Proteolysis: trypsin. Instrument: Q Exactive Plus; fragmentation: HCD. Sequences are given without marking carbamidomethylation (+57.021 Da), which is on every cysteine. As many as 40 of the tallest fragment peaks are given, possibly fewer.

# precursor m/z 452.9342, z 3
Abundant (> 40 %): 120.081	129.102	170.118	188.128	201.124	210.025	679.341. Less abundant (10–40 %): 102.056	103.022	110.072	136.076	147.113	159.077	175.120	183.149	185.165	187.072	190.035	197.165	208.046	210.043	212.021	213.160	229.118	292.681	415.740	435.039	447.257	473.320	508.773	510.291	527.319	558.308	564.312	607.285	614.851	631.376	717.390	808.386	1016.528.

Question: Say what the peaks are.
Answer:
mz,ion
147.11,y1+
473.32,y4+
717.39,y6+
415.74,y7++
508.77,y9++
558.31,y10++
614.85,y11++
527.32,b5+
129.10,y1-H2O+
292.68,y5-H2O++
510.29,b5-NH3+
447.26,precursor-NH3+++
102.06,imm(E)

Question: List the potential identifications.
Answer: {"KLVADLDELRGK": "secure"}

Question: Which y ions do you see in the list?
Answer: y1, y4, y6, y7, y9, y10 and y11.

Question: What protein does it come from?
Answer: Uncharacterized protein (L3Y34_018540, A0AAE9J8Z3, Caenorhabditis briggsae), residues 108 to 119; the same sequence is also encoded elsewhere (other genes: 2).

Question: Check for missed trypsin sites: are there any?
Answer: 2 missed, following K1 and R10.

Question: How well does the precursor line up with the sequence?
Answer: Against the calculated m/z of 452.9330, the error is +2.6 ppm.